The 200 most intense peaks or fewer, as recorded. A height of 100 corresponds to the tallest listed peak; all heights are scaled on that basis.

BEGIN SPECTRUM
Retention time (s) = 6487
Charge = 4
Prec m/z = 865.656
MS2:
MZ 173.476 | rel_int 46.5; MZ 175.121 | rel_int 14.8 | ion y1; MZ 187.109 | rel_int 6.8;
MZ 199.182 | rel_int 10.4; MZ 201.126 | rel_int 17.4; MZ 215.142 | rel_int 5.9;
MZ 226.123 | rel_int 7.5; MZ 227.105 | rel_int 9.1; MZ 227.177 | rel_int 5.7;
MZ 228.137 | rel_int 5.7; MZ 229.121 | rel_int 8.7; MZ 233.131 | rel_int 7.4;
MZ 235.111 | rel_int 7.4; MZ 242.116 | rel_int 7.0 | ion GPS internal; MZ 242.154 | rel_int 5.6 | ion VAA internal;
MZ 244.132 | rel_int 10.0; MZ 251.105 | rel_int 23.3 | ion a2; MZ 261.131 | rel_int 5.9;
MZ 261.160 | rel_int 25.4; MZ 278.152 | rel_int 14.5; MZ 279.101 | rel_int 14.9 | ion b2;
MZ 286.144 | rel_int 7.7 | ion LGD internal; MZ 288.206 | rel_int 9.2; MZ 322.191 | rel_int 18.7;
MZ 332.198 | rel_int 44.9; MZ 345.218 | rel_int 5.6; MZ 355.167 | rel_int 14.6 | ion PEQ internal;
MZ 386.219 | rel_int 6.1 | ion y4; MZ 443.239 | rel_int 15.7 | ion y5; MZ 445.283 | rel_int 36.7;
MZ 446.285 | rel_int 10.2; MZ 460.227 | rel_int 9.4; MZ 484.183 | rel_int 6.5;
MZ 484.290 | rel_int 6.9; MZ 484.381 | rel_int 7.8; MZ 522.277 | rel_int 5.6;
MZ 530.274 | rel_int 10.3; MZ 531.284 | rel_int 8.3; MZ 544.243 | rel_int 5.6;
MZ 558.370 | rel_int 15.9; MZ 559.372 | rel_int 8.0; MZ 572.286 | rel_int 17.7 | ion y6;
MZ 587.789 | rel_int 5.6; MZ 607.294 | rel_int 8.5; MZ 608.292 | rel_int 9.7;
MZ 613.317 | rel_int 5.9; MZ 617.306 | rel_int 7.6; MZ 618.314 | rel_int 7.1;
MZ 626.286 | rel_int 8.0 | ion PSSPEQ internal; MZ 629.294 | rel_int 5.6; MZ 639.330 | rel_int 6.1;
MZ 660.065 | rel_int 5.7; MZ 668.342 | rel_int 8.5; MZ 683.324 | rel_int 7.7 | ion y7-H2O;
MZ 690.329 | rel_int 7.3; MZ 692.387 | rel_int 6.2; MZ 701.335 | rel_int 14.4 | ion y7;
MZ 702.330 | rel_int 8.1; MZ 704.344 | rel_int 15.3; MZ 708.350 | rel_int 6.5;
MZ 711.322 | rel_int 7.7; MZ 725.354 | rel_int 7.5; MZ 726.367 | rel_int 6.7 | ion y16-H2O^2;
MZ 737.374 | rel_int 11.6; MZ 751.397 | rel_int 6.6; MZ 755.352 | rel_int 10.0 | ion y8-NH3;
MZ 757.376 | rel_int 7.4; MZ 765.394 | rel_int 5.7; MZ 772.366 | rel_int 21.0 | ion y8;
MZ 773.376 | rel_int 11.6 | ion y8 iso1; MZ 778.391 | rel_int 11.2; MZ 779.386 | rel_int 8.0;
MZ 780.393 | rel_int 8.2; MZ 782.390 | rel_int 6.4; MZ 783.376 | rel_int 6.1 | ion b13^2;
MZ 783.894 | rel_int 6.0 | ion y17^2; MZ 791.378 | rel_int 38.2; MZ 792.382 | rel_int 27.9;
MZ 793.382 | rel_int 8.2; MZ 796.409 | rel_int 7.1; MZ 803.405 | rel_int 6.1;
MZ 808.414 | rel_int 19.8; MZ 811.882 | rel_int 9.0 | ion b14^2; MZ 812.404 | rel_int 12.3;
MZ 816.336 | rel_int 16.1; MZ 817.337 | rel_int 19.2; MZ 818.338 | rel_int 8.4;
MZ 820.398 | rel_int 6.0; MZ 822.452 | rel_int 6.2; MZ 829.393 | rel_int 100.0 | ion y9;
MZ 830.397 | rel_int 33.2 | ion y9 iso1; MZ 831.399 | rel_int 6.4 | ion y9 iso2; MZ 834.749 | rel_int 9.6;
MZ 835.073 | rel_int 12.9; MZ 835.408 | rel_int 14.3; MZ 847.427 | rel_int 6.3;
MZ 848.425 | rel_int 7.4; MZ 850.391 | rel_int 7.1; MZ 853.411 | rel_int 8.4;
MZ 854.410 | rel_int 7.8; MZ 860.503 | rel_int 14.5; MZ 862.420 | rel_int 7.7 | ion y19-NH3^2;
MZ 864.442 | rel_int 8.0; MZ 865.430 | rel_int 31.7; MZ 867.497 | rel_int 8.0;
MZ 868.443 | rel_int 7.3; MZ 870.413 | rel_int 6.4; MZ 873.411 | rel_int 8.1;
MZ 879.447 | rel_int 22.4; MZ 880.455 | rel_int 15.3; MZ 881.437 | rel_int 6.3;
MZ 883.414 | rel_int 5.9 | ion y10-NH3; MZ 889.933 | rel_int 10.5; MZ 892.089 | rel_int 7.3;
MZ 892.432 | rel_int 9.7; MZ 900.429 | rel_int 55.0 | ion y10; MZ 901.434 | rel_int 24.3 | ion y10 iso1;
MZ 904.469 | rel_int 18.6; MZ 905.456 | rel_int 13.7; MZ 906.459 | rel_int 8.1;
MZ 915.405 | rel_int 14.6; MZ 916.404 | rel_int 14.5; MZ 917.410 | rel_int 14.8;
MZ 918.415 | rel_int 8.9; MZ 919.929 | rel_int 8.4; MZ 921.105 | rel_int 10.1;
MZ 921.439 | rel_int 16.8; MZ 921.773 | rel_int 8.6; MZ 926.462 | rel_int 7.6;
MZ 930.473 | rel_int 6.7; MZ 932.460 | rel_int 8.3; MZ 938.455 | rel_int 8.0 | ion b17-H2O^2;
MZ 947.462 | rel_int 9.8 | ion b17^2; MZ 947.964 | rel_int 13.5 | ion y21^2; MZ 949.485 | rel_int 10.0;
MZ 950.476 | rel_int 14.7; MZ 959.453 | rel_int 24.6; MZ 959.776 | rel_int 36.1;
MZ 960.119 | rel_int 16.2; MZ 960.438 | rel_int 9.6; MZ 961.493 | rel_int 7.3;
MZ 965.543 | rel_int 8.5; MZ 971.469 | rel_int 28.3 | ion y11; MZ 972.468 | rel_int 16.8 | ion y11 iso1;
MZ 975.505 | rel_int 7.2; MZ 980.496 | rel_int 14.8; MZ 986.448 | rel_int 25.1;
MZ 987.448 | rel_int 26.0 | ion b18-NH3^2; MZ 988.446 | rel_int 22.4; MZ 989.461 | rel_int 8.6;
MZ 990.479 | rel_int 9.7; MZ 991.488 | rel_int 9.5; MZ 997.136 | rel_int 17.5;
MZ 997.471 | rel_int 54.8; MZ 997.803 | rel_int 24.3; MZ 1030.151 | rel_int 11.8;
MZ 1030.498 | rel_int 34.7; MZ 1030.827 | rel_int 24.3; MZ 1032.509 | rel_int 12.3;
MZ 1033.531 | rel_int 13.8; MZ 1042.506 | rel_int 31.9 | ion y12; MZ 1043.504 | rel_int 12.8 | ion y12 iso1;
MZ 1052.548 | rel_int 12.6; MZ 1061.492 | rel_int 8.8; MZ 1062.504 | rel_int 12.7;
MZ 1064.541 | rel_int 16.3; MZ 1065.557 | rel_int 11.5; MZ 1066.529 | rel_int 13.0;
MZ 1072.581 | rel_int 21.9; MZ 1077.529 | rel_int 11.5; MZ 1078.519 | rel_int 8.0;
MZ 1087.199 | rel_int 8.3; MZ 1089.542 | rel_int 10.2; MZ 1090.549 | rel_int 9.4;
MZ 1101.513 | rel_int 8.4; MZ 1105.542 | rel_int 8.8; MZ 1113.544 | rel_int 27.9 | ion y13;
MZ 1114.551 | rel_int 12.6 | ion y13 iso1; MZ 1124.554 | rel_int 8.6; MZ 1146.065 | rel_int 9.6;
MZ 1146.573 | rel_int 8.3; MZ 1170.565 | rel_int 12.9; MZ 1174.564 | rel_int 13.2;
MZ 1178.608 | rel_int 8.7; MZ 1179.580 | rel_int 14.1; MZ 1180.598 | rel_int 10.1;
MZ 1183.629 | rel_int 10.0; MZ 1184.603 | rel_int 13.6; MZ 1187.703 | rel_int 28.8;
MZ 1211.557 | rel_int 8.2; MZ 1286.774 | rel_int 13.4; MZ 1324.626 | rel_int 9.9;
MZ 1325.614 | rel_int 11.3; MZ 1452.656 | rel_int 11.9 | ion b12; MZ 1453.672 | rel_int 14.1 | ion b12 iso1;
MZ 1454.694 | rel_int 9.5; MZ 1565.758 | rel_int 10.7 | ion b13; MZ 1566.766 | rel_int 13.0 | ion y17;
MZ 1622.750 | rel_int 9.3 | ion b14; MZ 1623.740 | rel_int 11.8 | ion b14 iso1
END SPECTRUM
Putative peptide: DYLGDFIEHYAQLGPSSPEQVAAAAGAEEGGGPR (high)
PTMs: none; Chemical formula: C151H223N41O53; Theoretical neutral mass: 3458.6015 Da; Intensity explained: 27%; Measured neutral mass: 3458.595 Da; Order not fixed by the main ion series: D1-Y2, L3-Q12, P15-S17, P18-V21, G31-P33

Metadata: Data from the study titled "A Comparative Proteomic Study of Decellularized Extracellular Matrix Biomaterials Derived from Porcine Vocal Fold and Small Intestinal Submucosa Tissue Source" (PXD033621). The biological source of the sample is Sus scrofa. Conditions of this sample: material: small intestinal submucosa; treatment: decellularized (commercial). The protease here was trypsin. Tandem mass spectra were obtained on Orbitrap Fusion.